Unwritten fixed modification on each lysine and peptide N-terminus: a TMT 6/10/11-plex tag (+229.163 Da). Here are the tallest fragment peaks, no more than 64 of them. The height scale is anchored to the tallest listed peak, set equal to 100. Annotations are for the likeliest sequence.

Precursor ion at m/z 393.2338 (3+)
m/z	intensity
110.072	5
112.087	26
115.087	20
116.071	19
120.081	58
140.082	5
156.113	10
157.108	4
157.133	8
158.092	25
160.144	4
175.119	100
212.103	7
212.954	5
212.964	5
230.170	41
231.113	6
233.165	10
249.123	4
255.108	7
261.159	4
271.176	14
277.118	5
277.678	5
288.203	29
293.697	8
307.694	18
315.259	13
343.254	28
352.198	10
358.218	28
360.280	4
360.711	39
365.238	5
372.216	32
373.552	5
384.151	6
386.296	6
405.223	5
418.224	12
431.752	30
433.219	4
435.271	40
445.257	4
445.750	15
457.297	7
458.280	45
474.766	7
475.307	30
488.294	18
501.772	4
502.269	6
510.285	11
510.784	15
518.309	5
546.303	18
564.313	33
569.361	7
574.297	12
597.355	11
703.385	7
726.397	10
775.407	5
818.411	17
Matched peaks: y1 at 175.119 | y2 at 288.203 | y3 at 435.271 | y4 at 564.313 | y5^2+ at 360.711 | y6^2+ at 418.224 | b1 at 343.254 | b2 at 458.280 | b3^2+ at 307.694 | b4^2+ at 372.216 | b5^2+ at 445.750 | y1-18 at 157.108 | y1-17 at 158.092 | y2-17 at 271.176 | y4-18 at 546.303 | y5-17 at 703.385 | y5-17^2+ at 352.198 | y6-17 at 818.411 | b3-17 at 597.355 | b4-17 at 726.397 | a1 at 315.259 | int FL-28 at 233.165 | int EF-28 at 249.123 | int FL at 261.159 | int EF at 277.118 | int REF at 433.219 | imm R-17 at 112.087 | imm F at 120.081 | intact tag at 230.170
Suggested sequence: LDREFLR
Confidence in the match: 0.99
PTMs: only the fixed ones
Calculated mass: 1176.6818 Da
Precursor error: -1.9 ppm
Share of listed intensity explained: 67%
Bonds covered: 6 of 6
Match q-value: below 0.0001
Source protein: Nebulin (NEB, F6U1P4)
Taxon: Equus caballus
Measured neutral mass: 1176.680 Da
Stretches of unproven order: none

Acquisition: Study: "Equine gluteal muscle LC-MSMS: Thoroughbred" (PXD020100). The sample derives from Equus caballus. Snap-frozen gluteus medius lysed in RIPA with protease inhibitors, FASP trypsin digestion, TMT11 labelling, fractionation, 125 min PepMap RSLC nanoLC, Q Exactive HF-X, top-20 HCD (120k MS1, 45k MS2). Peptides were produced with trypsin as the protease.